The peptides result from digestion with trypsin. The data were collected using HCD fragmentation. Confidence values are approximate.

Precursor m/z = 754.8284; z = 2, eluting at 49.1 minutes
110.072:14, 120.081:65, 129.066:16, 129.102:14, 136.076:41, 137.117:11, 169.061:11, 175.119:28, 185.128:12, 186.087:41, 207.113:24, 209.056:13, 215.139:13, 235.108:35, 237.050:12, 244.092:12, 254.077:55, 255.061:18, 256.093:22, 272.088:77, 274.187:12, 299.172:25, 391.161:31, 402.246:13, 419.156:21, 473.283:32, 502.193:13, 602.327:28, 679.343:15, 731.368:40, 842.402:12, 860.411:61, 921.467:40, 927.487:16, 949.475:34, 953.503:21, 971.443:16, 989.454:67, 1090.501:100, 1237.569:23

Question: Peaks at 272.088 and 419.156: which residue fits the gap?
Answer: Gap: 147.068 | Match: phenylalanine (F) | Residue mass: 147.068

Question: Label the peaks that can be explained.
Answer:
mz,ion
175.119,y(1) +R
274.187,y(2) +V
402.246,y(3) +Q
473.283,y(4) +A
602.327,y(5) +E
731.368,y(6) +E
860.411,y(7) +E
989.454,y(8) +E
1090.501,y(9) +T
1237.569,y(10) +F
272.088,b(2) +[Acetyl]-ND
419.156,b(3) +F
842.402,y(7)-H2O
971.443,y(8)-H2O
254.077,b(2)-H2O
255.061,b(2)-NH3
502.193,b(4)-H2O
129.066,a(1)
244.092,a(2)
391.161,a(3)
299.172,AQV internal
120.081,imm F

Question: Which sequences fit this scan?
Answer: [Acetyl]-NDFTEEEEAQVR - high, 99%

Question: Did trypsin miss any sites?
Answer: It has none.

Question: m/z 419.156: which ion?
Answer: m/z 419.156 represents b(3), namely the first 3 residues (NDF), charge 1+.

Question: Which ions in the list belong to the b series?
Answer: b2 and b3.